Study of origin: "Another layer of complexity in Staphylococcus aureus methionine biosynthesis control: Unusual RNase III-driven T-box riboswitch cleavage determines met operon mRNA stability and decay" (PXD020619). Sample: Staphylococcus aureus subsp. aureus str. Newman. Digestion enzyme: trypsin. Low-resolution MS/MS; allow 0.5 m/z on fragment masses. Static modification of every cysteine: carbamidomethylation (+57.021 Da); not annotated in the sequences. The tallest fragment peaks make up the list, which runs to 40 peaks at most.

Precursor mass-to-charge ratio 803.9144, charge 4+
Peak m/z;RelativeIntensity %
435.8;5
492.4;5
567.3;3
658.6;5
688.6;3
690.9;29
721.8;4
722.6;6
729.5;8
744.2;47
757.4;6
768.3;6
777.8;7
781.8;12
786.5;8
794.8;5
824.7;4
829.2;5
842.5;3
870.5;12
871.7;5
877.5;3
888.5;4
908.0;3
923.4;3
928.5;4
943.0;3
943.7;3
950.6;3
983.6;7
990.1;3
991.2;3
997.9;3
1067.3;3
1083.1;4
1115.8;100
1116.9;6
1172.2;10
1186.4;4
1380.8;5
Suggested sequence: QADVIMVLLPDEIQGDVYKNEIEPNLEK
Confidence in the match: 0.90
Modifications: none
Chemical formula: C142H230N34O48S
Theoretical neutral mass: 3211.6322 Da
Precursor error: -1.2 ppm
Bond coverage: 7 of 27
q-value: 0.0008
Taxon: Staphylococcus aureus
Neutral mass: 3211.628 Da
Stretches of unproven order: Q1-V7, D11-I13, Q14-E21, E23-K28
Interpreted peaks:
- y6, 729.5
- y7, 842.5
- y15 2+, 888.5
- y18 2+, 1067.3
- y19 2+, 1115.8
- y19 3+, 744.2
- y20 2+, 1172.2
- y20 3+, 781.8
- b7, 757.4
- b8, 870.5
- b9, 983.6
- b21 2+, 1186.4
- b8 M+1, 871.7